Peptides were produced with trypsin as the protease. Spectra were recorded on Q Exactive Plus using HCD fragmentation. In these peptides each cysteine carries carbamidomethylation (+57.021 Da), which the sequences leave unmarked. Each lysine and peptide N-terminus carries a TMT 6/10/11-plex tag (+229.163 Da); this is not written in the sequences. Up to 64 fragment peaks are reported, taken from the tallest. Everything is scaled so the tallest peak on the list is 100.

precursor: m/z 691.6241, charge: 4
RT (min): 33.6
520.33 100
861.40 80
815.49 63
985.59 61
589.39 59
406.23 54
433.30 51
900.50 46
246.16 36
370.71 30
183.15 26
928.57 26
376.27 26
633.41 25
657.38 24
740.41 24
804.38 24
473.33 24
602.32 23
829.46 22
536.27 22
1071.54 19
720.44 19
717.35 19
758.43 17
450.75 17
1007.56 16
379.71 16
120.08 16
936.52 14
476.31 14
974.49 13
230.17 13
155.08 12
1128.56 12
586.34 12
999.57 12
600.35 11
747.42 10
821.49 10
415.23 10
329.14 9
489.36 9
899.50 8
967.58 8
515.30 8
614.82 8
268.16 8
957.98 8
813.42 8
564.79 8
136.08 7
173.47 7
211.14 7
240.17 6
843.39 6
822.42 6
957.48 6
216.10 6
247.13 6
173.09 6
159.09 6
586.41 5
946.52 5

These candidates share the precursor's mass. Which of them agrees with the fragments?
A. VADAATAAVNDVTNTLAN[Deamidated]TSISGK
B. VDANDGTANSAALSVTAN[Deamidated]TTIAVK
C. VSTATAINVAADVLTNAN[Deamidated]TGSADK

A = VADAATAAVNDVTNTLAN[Deamidated]TSISGK. Matched b and y ions by option: 15 for A, 2 for B and 2 for C.

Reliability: confident, 99%
Peak labels: 520.33 y3; 433.30 y2; 900.50 b8; 376.27 y1; 633.41 y4; 657.38 b5; 740.41 b6-H2O; 829.46 b7; 720.44 y5; 758.43 b6; 1007.56 y8; 936.52 y7; 230.17 whole tag; 586.34 b4; 999.57 b9; 821.49 y6; 329.14 int. VND; 515.30 b3